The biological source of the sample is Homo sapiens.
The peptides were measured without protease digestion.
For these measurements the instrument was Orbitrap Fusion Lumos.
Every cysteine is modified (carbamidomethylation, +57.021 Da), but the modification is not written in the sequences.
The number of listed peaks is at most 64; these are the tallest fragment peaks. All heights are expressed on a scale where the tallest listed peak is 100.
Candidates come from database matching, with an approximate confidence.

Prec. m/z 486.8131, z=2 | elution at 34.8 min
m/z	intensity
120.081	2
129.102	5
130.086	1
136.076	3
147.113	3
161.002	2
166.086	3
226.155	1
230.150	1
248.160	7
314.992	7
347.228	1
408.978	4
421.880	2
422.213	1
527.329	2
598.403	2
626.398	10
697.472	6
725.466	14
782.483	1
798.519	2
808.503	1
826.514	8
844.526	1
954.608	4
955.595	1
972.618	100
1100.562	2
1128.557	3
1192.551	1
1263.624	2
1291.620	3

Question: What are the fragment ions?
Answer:
mz,ion
147.113,y1 +K
248.160,y2 +T
347.228,y3 +V
527.329,b5
626.398,b6 +V
725.466,b7 +V
826.514,b8 +T
129.102,y1-H2O
130.086,y1-NH3
230.150,y2-H2O
808.503,b8-H2O
598.403,a6
697.472,a7
798.519,a8
972.618,p

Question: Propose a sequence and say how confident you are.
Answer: {"RILSGVVTK": "high, 99%"}

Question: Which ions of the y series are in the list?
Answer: y1, y2 and y3.

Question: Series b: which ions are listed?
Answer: b5, b6, b7 and b8.